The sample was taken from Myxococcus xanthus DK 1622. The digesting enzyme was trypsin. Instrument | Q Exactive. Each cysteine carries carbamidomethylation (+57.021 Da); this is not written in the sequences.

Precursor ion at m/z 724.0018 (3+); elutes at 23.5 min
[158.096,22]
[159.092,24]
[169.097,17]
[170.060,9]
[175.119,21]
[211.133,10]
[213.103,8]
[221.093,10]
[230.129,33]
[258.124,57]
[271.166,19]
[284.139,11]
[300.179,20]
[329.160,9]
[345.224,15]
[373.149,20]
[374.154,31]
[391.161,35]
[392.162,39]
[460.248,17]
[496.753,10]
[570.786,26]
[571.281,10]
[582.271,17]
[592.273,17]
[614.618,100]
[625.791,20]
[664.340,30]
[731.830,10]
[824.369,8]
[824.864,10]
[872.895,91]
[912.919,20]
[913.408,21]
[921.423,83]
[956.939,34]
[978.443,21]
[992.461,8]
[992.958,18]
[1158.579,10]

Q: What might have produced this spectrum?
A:
* WAAPPANPDEEGRDAPTGYR (99%)

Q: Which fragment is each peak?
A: immonium W (159.092), internal AP (169.097), y1 (175.119), internal GY (221.093), a2 (230.129), b2 (258.124), b3 (329.160), y9^2 (496.753), internal PPANPD (592.273), y17^3 (614.618), y11^2 (625.791), y6 (664.340), y13^2 (731.830), y15^2 (824.369), y15^2 isotope (824.864), y16^2 (872.895), y17^2 (921.423), y18^2 (956.939), y19^2 (992.461), y19^2 isotope (992.958)